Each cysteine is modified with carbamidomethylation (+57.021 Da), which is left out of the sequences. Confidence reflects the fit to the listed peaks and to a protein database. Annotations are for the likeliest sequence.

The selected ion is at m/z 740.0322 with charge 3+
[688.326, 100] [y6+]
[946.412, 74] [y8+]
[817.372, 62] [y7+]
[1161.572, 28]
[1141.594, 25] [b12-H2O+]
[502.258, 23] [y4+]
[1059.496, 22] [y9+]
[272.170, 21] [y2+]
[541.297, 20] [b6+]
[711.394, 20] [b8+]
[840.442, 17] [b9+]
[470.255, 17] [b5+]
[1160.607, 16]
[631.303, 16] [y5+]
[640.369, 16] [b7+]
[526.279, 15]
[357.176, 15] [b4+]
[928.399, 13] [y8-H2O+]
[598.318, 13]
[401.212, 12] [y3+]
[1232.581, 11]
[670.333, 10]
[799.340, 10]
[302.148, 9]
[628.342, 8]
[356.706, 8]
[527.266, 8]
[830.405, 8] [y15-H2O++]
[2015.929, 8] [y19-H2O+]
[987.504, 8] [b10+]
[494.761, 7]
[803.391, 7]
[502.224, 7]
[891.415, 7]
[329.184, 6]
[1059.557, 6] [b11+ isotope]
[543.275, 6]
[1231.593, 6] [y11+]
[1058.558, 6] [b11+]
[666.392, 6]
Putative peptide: LADGLAVAEFATLEEGETEPR
Certainty: firm
Mods: none; Molecular formula: C96H152N24O36; Monoisotopic mass: 2217.0801 Da; Mass error: -2.4 ppm; Share of listed intensity explained: 74%; Cleavages seen: 16 of 20; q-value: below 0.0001; Source protein: UvrABC system protein A (uvrA, A0A0H3CB72); Protein's organism: Caulobacter vibrioides; Precursor neutral mass: 2217.075 Da; Residues the ladder does not order: L1-G4, P20-R21

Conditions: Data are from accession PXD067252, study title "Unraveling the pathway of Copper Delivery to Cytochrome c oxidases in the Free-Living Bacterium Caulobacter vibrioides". Sampled organism(s): Caulobacter vibrioides NA1000. Sample details: strain: NA1000; material: whole cells. The proteins underwent trypsin digestion. What were the spectra measured on? timsTOF Pro.